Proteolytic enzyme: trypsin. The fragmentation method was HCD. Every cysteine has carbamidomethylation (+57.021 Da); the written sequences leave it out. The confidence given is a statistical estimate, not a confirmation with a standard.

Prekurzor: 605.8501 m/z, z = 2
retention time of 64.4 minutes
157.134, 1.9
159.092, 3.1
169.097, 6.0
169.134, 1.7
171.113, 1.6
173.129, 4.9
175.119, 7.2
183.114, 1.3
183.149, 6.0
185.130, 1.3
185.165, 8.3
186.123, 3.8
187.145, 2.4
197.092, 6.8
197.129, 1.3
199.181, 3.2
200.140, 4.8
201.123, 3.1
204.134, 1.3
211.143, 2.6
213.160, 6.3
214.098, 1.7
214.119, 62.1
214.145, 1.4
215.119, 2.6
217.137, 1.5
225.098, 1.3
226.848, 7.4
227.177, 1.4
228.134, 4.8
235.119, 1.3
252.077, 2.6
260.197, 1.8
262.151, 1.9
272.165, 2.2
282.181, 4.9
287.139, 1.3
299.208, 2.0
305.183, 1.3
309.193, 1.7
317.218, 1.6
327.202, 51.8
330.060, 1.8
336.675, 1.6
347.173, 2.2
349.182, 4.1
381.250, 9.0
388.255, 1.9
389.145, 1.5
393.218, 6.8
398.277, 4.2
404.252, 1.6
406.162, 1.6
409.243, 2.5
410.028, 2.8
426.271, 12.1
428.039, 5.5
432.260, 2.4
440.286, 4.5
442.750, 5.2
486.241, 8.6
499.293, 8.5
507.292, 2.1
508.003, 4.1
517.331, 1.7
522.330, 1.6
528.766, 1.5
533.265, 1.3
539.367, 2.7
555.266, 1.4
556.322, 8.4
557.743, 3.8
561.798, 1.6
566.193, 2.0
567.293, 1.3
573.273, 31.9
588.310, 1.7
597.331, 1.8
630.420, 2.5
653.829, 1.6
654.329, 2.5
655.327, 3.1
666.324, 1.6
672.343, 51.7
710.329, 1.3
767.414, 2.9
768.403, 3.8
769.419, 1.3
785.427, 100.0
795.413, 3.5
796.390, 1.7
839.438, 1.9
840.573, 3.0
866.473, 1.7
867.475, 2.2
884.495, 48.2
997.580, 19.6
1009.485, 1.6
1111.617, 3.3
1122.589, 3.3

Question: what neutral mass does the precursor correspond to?
Mass (neutral) 1209.686 Da, computed as (m/z − 1.00728) × 2.

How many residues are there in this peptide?
11 residues.

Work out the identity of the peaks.
ion	m/z
y1	175.12
y2	262.15
y3	349.18
y4	486.24
y5	573.27
y5++	287.14
y6	672.34
y6++	336.68
y7	785.43
y7++	393.22
y8	884.50
y8++	442.75
y9	997.58
y9++	499.29
y10	1111.62
b2	214.12
b3	327.20
b4	426.27
y5-H2O	555.27
y6-H2O	654.33
y7-H2O	767.41
y7-NH3	768.40
y8-NH3	867.48
b2-NH3	197.09
b3-H2O	309.19
b4-NH3	409.24
b5-NH3	522.33
a2	186.12
a3	299.21
a4	398.28
parent-NH3++	597.33
int LV-CO	185.17
int NL-CO	200.14
int LV	213.16
int SH	225.10
int NL	228.13
int NLVI	440.29

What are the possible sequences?
VNLVIVSHSSR
Estimated confidence: firm